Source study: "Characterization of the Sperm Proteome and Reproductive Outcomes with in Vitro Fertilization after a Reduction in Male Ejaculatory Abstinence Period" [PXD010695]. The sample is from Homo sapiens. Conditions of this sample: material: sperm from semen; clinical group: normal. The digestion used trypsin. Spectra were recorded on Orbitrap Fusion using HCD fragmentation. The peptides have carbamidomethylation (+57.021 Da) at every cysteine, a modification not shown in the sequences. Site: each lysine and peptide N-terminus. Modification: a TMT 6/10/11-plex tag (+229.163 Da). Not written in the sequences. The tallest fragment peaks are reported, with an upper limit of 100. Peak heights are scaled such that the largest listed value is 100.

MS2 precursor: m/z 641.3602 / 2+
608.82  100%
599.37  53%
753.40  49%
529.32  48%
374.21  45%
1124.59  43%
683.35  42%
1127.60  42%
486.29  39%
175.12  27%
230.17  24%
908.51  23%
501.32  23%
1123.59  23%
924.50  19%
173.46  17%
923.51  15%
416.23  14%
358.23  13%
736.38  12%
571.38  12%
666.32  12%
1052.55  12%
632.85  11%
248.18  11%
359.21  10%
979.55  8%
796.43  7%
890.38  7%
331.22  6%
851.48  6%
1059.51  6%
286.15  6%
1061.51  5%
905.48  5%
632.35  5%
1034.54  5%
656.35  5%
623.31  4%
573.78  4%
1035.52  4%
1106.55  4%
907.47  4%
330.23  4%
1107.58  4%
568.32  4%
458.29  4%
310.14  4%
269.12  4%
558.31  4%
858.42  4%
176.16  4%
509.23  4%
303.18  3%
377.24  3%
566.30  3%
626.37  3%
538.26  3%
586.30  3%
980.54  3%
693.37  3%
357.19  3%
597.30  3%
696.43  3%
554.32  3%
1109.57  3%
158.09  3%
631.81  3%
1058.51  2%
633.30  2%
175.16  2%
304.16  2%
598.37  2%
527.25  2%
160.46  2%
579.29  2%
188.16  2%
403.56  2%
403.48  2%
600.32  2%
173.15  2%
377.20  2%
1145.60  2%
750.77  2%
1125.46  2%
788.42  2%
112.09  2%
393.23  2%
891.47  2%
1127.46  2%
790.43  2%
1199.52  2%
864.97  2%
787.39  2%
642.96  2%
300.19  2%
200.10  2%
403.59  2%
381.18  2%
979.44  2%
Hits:
* QQIPPDAQR: confident
PTMs: only the fixed ones; Formula: C52[13C]4H93N16[15N]O17; Monoisotopic mass: 1280.7040 Da; Error: +1.4 ppm; Cleavages seen: 7 of 8; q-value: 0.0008; Source protein: Radial spoke head protein 6 homolog A (RSPH6A, Q9H0K4); Protein positions: 44-52; Species: Homo sapiens; Precursor neutral mass: 1280.706 Da; Order not shown by the fragments: P5-D6
Ions assigned:
- 175.12: y1
- 303.18: y2
- 374.21: y3
- 586.30: y5
- 683.35: y6
- 796.43: y7
- 924.50: y8
- 358.23: b1
- 486.29: b2
- 599.37: b3
- 696.43: b4
- 908.51: b6
- 979.55: b7
- 158.09: y1-NH3
- 286.15: y2-NH3
- 357.19: y3-NH3
- 666.32: y6-NH3
- 907.47: y8-NH3
- 891.47: b6-NH3
- 330.23: a1
- 458.29: a2
- 571.38: a3
- 632.35: parent-H2O^2
- 632.85: parent-NH3^2
- 310.14: internal PPD
- 381.18: internal PPDA
- 509.23: internal PPDAQ
- 112.09: R-NH3 immonium
- 230.17: whole tag
Likely co-fragmented peptide: EGIPPQQQR/2 at m/z 641.36, with b2 416.23, b3 529.32, b4 626.37, y5 656.35, y6 753.40, b6 851.48, y8 923.51